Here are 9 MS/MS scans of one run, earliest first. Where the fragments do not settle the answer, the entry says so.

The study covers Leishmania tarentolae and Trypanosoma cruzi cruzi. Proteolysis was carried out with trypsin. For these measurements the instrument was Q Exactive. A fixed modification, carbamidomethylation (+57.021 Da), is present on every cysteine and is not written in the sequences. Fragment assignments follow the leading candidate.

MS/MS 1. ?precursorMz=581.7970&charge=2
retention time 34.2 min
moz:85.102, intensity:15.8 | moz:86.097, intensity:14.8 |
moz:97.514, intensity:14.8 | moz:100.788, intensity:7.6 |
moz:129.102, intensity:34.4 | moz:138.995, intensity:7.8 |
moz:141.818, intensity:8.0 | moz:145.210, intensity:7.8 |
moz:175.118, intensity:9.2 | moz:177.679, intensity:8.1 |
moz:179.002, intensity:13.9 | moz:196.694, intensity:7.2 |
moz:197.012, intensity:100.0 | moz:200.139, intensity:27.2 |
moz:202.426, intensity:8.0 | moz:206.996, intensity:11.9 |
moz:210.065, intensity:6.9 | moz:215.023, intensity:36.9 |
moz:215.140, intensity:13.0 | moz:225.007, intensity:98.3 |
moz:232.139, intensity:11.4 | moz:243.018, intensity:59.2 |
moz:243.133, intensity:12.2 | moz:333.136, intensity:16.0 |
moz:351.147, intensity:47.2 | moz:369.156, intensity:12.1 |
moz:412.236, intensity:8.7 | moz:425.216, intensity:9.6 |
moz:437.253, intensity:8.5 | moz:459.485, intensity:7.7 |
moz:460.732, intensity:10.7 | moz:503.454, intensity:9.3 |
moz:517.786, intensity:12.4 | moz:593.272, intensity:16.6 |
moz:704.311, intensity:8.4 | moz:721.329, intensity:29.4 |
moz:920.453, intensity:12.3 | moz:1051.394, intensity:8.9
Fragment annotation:
* 175.118 = y1 +R
* 232.139 = y2 +G
* 593.272 = y5 +MTE
* 721.329 = y6 +Q
* 425.216 = y7^2 +K
* 920.453 = y8 +A
* 460.732 = y8^2
* 243.133 = b2 +LE
* 704.311 = y6-NH3
* 215.140 = a2
* 86.097 = imm. L/I
Candidates, best first:
1. LEAKQMTEGR (confidence 95%)
Formula: C47H83N15O17S | Matched intensity: 20%

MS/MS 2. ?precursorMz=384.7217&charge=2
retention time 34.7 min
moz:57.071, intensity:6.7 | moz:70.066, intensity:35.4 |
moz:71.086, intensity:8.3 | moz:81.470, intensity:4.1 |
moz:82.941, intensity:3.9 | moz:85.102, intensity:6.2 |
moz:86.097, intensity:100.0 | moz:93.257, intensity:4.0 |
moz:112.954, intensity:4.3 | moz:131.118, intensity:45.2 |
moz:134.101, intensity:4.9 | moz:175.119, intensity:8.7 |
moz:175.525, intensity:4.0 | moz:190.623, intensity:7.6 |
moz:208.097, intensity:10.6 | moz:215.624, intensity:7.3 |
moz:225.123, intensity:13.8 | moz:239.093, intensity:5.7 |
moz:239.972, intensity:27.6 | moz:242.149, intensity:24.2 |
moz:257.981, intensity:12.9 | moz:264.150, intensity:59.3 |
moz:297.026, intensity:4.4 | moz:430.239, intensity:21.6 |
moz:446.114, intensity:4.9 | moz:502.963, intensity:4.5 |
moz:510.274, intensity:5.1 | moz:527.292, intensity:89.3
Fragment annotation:
* 175.119 = y1 +R
* 430.239 = y4 +PSA
* 215.624 = y4^2
* 527.292 = y5 +P
* 264.150 = y5^2
* 242.149 = b2 +LQ
* 225.123 = b2-NH3
* 70.066 = imm. P
* 86.097 = imm. L/I
Candidates, best first:
1. LQPPSAR (confidence 45%)
2. other (confidence 55%)

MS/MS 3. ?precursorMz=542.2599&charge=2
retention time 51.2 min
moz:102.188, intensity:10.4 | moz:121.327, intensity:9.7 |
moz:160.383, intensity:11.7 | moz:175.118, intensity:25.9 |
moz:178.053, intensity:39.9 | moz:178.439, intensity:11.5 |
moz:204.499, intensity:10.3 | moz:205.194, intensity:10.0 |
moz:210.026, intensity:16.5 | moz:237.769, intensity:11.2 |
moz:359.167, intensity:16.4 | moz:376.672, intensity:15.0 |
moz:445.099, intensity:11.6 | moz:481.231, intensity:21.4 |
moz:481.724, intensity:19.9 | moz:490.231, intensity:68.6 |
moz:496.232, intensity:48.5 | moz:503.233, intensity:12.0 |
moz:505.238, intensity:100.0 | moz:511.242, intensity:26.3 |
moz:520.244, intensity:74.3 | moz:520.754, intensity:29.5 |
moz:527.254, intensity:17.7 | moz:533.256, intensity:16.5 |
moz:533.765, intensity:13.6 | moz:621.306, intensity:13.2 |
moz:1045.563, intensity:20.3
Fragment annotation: none
Candidates, best first: not identified

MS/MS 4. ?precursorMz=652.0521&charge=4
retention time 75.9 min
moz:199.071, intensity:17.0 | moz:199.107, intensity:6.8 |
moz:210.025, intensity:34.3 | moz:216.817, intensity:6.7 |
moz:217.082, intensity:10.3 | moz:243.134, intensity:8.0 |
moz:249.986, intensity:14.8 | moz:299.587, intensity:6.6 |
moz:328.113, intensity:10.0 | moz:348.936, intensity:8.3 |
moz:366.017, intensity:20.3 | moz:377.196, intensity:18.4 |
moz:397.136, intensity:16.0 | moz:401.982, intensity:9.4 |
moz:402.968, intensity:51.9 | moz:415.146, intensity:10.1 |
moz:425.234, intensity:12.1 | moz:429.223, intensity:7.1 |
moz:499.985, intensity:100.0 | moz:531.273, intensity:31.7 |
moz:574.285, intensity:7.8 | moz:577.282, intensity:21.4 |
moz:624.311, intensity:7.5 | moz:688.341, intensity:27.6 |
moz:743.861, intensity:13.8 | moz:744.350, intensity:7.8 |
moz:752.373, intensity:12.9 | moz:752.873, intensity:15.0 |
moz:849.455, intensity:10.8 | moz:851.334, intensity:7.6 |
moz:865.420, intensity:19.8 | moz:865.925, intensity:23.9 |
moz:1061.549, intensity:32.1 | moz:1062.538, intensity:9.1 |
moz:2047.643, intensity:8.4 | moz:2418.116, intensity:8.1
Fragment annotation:
* 849.455 = y7
* 425.234 = y7^2
* 217.082 = b2 +TD
* 744.350 = b7
* 199.071 = b2-H2O
* 328.113 = b3-H2O
Candidates, best first:
1. TDEPTSLRCSSTEYEQKSSMLR (confidence 60%)
2. other (confidence 40%)

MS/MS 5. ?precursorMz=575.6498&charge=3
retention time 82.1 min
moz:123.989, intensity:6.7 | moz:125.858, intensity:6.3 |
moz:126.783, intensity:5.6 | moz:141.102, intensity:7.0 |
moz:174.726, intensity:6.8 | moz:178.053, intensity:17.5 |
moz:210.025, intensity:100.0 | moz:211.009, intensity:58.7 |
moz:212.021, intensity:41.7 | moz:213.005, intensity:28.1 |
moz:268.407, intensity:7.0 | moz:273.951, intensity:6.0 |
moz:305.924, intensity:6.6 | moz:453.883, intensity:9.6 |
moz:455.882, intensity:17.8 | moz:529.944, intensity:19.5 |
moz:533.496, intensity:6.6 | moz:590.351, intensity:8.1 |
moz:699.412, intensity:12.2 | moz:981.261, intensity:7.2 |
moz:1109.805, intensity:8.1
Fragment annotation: none
Candidates, best first: unidentified

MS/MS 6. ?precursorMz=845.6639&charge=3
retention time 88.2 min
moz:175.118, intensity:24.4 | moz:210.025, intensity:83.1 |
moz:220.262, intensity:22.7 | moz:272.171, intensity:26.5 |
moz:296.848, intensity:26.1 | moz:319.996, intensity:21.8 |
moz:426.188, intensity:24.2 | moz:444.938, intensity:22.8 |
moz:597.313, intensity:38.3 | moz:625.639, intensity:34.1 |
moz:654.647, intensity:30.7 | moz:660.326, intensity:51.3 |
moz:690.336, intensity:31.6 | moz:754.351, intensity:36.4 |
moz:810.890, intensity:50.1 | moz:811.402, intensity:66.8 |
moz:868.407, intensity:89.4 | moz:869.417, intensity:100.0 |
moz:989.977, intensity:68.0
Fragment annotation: none
Candidates, best first: unknown

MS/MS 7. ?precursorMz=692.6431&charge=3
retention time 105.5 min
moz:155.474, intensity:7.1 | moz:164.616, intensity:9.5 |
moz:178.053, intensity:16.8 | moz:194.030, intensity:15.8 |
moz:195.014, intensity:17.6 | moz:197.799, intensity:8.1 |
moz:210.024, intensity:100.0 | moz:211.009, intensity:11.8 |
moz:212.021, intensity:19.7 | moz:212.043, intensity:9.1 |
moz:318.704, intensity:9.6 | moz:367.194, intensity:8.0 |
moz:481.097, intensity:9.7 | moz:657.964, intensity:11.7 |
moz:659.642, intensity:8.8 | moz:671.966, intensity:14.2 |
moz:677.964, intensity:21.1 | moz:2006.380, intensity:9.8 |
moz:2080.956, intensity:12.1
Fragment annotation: none
Candidates, best first: no reliable match

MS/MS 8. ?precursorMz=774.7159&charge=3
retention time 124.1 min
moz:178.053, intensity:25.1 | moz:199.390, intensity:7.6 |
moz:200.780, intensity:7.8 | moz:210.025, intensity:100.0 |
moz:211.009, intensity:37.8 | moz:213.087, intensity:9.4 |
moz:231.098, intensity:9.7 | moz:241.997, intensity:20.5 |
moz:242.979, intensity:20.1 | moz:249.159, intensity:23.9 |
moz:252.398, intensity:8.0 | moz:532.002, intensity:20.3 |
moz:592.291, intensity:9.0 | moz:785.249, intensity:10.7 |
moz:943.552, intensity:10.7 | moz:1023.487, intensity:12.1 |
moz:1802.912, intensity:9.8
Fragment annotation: none
Candidates, best first: not identified

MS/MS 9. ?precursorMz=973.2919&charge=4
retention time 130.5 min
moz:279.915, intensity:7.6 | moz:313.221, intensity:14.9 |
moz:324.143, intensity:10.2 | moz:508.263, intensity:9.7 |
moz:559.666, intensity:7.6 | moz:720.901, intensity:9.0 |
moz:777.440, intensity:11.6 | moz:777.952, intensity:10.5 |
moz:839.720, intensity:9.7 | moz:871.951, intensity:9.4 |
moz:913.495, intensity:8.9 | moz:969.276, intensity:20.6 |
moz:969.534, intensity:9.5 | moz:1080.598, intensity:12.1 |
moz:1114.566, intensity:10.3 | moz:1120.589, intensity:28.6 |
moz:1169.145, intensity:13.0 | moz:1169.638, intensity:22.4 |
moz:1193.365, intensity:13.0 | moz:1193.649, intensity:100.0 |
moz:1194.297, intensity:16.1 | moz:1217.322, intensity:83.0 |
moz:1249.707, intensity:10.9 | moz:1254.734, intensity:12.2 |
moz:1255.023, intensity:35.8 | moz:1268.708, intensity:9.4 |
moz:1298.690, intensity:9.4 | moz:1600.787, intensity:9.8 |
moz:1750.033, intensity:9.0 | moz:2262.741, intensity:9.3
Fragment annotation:
* 1114.566 = y9
* 1120.589 = y19^2
* 1169.145 = y20^2 +P
* 313.221 = b3 +KLA
* 720.901 = b13^2
* 777.440 = b14^2 +L
* 1169.638 = y20^2 iso1
Candidates, best first:
1. KLAPIETTTRSEILPLVIRPPTSYVPNHETFLEK (confidence 60%)
2. other (confidence 40%)